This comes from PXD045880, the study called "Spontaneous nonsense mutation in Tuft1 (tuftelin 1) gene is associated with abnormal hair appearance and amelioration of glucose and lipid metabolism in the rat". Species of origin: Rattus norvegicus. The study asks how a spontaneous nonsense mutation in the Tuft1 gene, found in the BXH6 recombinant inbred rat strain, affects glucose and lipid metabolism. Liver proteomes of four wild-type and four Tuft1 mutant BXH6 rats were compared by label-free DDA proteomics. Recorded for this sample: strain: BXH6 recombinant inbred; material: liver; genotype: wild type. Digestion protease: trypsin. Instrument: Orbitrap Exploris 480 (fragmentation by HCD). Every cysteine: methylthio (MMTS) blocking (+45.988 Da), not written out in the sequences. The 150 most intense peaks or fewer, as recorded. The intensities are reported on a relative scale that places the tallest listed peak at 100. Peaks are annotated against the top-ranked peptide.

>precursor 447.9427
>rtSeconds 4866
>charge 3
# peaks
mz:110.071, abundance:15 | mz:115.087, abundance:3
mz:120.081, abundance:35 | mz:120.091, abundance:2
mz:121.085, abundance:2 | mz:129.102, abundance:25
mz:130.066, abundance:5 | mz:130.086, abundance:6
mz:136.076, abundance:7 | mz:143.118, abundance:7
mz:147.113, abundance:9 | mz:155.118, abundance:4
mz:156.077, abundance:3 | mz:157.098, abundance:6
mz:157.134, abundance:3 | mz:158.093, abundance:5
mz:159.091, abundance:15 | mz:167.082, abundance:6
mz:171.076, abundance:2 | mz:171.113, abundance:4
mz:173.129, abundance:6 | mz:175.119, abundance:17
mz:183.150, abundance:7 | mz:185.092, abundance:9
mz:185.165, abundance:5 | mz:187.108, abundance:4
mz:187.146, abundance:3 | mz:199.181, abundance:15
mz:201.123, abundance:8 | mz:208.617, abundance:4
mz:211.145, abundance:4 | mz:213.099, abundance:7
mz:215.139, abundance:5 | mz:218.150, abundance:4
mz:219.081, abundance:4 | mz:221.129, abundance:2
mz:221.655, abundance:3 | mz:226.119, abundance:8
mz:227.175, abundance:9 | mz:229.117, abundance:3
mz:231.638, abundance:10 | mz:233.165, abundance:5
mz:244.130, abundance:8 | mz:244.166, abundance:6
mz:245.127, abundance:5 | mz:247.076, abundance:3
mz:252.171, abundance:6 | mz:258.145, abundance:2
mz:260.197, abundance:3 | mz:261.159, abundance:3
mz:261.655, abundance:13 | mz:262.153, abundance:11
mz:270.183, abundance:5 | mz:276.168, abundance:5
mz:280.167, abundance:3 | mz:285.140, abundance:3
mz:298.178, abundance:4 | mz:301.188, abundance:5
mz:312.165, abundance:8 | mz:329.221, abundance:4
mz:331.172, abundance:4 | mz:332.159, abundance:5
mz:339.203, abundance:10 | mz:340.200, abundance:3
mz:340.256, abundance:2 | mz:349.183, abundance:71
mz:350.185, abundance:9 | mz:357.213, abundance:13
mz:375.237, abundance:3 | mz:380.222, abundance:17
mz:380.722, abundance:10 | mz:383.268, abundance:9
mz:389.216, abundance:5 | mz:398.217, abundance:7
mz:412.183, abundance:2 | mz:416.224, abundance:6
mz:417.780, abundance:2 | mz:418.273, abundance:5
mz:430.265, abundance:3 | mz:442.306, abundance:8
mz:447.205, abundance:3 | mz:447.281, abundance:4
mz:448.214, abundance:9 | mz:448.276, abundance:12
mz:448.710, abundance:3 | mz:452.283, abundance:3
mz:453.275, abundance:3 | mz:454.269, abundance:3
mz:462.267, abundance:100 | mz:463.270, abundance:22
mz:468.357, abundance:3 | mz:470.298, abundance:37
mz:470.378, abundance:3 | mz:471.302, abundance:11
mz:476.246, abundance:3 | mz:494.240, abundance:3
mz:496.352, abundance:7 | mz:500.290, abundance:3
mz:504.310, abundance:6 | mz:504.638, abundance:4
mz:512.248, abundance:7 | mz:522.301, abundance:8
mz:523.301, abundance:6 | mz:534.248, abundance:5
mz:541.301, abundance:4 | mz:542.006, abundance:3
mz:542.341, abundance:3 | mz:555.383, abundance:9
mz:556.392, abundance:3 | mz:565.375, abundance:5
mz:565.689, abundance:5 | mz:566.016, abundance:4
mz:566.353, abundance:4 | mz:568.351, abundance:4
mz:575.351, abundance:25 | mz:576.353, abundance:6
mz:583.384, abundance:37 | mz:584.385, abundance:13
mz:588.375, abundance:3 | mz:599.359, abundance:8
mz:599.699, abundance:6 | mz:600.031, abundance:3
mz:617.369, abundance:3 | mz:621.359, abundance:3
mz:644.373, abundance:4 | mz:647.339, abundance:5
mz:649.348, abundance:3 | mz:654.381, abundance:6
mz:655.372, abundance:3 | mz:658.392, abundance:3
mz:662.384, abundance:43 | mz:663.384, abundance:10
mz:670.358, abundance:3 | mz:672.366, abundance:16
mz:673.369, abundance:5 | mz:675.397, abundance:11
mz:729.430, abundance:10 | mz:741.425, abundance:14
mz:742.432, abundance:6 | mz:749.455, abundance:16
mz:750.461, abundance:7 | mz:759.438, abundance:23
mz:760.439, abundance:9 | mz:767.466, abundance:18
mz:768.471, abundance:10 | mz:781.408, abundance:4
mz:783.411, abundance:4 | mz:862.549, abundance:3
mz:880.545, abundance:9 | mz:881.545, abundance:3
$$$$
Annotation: 175.119 is y1 +R; 262.153 is y2 +S; 349.183 is y3 +S; 462.267 is y4 +I; 231.638 is y4++; 575.351 is y5 +I; 662.384 is y6 +S; 759.438 is y7 +P; 380.222 is y7++; 244.130 is b2 +DK; 357.213 is b3 +L; 470.298 is b4 +I; 583.384 is b5 +L; 767.466 is b7 +PS; 880.545 is b8 +I; 158.093 is y1-NH3; 245.127 is y2-NH3; 331.172 is y3-H2O; 332.159 is y3-NH3; 644.373 is y6-H2O; 741.425 is y7-H2O; 226.119 is b2-H2O; 339.203 is b3-H2O; 452.283 is b4-H2O; 453.275 is b4-NH3; 565.375 is b5-H2O; 749.455 is b7-H2O; 862.549 is b8-H2O; 329.221 is a3; 442.306 is a4; 555.383 is a5; 157.098 is int(PS-CO); 167.082 is int(PS-H2O); 173.129 is int(SI-CO); 183.150 is int(LP-CO); 185.092 is int(PS); 199.181 is int(LI-CO); 201.123 is int(SI); 211.145 is int(LP); 227.175 is int(LI); 280.167 is int(LPS-H2O); 298.178 is int(LPS); 468.357 is int(KLIL); 350.185 is y3 M+1; 380.722 is y7++ M+1; 463.270 is y4 M+1; 471.302 is b4 M+1; 576.353 is y5 M+1; 584.385 is b5 M+1; 663.384 is y6 M+1; 742.432 is y7-H2O M+1; 750.461 is b7-H2O M+1; 760.439 is y7 M+1; 768.471 is b7 M+1; 881.545 is b8 M+1
Rank 1: DKLILPSIISSR
Chance of being right: 99%
Elemental formula: C60H108N16O18 | Theoretical neutral mass: 1340.8028 Da | Mass error: +2.6 ppm | Explained intensity: 59% | Bonds covered: 10 of 11 | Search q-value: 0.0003 | Protein: Methanethiol oxidase (Selenbp1, Q8VIF7) | Organism: Rattus norvegicus | Precursor neutral mass: 1340.806 Da | Order not shown by the fragments: D1-K2